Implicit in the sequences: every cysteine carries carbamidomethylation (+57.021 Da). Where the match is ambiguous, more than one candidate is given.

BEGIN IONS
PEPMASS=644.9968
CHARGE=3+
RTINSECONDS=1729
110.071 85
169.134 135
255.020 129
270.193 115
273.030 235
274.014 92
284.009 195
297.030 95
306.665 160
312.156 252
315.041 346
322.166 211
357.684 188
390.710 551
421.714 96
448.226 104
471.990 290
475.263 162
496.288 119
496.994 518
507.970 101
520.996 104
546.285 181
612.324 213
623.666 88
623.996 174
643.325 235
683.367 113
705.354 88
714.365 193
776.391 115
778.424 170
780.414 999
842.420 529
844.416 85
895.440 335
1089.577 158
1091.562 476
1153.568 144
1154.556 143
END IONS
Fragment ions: 475.26 [y4] | 612.32 [y5] | 306.67 [y5(2+)] | 780.41 [y7] | 390.71 [y7(2+)] | 895.44 [y8] | 448.23 [y8(2+)] | 1091.56 [y10] | 546.29 [y10(2+)] | 270.19 [b2] | 496.29 [b4] | 643.33 [b5] | 322.17 [b5(2+)] | 714.37 [b6] | 357.68 [b6(2+)] | 842.42 [b7] | 421.71 [b7(2+)] | 1153.57 [b10] | 778.42 [b7-CH4SO] | 1089.58 [b10-CH4SO] | 623.67 [parent-CH4SO(3+)] | 312.16 [internal PVD] | 110.07 [immonium H] | 624.00 [parent-CH4SO(3+) iso1]
Top candidate: RLPEM[Oxidation]AQPVDPAHNVSR
ID confidence: very strong, 99%
Not ruled out: none found
Calculated mass: 1931.9636 Da | Mass error: +2.6 ppm | Explained intensity: 68% | Bonds covered: 9 of 16 | Protein: Angiopoietin-related protein 4 (ANGPTL4, Q9BY76) | Position in protein: 164-180 | Taxon: Homo sapiens | Measured neutral mass: 1931.969 Da | Order not shown by the fragments: R1-L2, P3-E4, P8-V9, P11-A12, N14-R17

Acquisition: Species sampled: Homo sapiens. Digestion was done with trypsin. The fragments were produced by HCD.